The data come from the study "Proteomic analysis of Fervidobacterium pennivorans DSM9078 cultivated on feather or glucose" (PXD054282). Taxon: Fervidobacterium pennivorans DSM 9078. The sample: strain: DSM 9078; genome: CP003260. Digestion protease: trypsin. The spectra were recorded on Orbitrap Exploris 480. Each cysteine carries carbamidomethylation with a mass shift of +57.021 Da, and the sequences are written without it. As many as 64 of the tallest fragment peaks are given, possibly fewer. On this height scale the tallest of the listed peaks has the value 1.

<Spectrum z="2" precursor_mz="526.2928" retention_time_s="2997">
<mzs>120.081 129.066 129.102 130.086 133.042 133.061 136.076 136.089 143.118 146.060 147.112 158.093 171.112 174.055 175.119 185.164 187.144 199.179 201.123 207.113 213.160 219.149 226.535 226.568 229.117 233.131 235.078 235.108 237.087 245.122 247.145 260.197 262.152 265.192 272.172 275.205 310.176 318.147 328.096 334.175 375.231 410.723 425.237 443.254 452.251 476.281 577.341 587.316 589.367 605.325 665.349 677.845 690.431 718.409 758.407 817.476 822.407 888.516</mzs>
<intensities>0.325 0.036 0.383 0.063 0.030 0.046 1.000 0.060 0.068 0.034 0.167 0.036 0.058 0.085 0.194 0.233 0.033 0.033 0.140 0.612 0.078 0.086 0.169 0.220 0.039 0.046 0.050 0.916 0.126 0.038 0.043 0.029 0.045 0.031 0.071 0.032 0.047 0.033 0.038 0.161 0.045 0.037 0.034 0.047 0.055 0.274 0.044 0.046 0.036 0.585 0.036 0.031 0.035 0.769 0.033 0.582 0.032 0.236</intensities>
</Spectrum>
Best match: YAVIETISR
Confidence in the match: almost certain
Other contenders: none
Mods: none; Molecular formula: C47H78N12O15; Precursor mass error: +0.1 ppm; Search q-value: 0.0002; Organism: Fervidobacterium pennivorans; Precursor neutral mass: 1050.571 Da
What each peak is: Y immonium 136.076; internal AV-CO 143.118; y1-NH3+ 158.093; internal AV 171.112; y1+ 175.119; internal VI-CO 185.164; internal IS 201.123; a2+ 207.113; internal VI 213.160; b2+ 235.108; y2-NH3+ 245.122; y2+ 262.152; b3+ 334.175; y3+ 375.231; y4+ 476.281; y5-H2O+ 587.316; y5+ 605.325; y6+ 718.409; y7+ 817.476; y8+ 888.516